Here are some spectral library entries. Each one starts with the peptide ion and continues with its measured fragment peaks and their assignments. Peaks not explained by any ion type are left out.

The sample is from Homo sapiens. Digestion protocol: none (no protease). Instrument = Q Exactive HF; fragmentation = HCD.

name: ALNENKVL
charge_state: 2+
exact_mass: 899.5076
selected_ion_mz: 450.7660
72.082, 24% "V immonium"
84.046, 3% "E-H2O immonium"
84.082, 17% "K-NH3 immonium"
86.098, 82% "L/I immonium"
87.057, 8% "N immonium"
102.056, 3% "E immonium"
132.103, 28% "y1"
157.135, 100% "a2"
185.130, 27% "b2"
216.100, 3% "int(NE-CO)"
226.084, 2% "int(NE-H2O)"
228.136, 2% "int(LN)"
231.172, 3% "y2"
243.147, 12% "int(NK)"
244.095, 13% "int(NE)"
299.174, 2% "b3"
327.168, 2% "b6-NH3^2"
342.216, 5% "int(NKV)"
358.139, 6% "int(NEN)"
359.268, 4% "y3"
372.190, 2% "int(ENK)"
428.217, 2% "b4"
471.261, 3% "int(ENKV)"
473.312, 3% "y4"
486.234, 7% "int(NENK)"
584.347, 2% "y5-H2O"
602.357, 2% "y5"
653.333, 1% "b6-NH3"
698.391, 1% "y6-H2O"
699.374, 2% "y6-NH3"
716.400, 8% "y6"
769.426, 3% "b7"
Conf.: almost certain

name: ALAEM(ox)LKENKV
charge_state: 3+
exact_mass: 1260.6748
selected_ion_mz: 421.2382
102.056, 8% "E immonium"
118.088, 4% "y1"
157.135, 100% "a2"
185.130, 25% "b2"
246.183, 5% "y2"
348.126, 8% "int(AEM(ox))"
360.228, 4% "y3"
372.194, 3% "int(KEN)"
430.736, 3% "y7-NH3^2"
439.248, 7% "y7^2"
489.274, 3% "y4"
494.766, 4% "y8-H2O^2"
500.287, 2% "int(KENK)"
503.771, 5% "y8^2"
507.289, 19% "y9-CH4SO^2"
530.776, 8% "y9-NH3^2"
539.288, 27% "y9^2"
595.831, 3% "y10^2"
596.343, 2% "y10^2+i"
617.366, 6% "y5"
730.453, 5% "y6"
813.490, 3% "y7-CH4SO"
877.487, 4% "y7"
Conf.: almost certain

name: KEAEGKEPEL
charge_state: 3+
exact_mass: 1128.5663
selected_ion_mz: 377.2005
84.046, 16% "E-H2O immonium"
84.082, 52% "K-NH3 immonium"
86.098, 100% "L/I immonium"
101.109, 4% "a1"
102.056, 37% "E immonium"
132.103, 65% "y1"
240.136, 10% "b2-H2O"
243.136, 3% "y2-H2O"
258.147, 4% "b2"
315.169, 4% "int(EGK)"
329.185, 5% "b3"
386.698, 8% "b7^2"
435.225, 10% "b8^2"
499.746, 6% "b9^2"
515.251, 6% "b5"
754.377, 5% "b7-H2O"
Conf.: almost certain